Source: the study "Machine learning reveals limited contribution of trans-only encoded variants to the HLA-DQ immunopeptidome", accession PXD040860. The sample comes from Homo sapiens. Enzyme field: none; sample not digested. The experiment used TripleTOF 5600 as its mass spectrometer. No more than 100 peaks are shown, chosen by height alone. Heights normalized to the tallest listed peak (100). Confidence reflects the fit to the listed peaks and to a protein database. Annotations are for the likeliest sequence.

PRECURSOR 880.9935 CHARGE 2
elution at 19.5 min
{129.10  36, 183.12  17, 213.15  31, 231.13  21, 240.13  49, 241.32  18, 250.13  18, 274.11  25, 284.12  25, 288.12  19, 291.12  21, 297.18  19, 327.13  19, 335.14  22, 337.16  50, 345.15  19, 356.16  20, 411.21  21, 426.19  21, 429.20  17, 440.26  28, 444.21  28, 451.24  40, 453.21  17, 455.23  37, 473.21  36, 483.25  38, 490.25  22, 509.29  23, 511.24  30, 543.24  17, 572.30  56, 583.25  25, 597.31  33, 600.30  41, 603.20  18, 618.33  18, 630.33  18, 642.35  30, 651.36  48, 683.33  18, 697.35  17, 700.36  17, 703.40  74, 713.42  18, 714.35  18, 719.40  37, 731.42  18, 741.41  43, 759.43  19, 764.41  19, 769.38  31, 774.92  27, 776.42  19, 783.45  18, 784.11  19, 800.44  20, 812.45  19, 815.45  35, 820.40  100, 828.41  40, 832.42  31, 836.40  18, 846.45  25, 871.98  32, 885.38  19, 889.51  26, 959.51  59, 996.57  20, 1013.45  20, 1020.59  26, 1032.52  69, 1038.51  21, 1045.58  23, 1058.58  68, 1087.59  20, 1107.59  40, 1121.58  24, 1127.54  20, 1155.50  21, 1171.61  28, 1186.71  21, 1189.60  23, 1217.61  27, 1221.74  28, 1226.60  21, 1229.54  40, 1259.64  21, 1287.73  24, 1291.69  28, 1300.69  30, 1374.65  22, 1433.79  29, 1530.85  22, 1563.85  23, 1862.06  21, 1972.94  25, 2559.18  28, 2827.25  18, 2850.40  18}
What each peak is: 703.40 y6, 1020.59 y9 +AFV, 1291.69 y12 +GDV, 774.92 y14++ +EK, 642.35 b6, 741.41 b7 +V, 812.45 b8 +A, 959.51 b9 +F, 1058.58 b10 +V, 651.36 b12++ +KD, 815.45 b15++ +QTV, 713.42 a7, 871.98 parent-H2O++
Possible identities:
#1 LVEKGDVAFVKDQTVI (almost certain)
Chemical formula: C80H133N19O25; Monoisotopic mass: 1759.9720 Da; Error: +0.3 ppm; Bonds covered: 9 of 15; Species: Bos taurus; Order not fixed by the main ion series: L1-V2, E3-K4, G5-D6, K11-D12, Q13-V15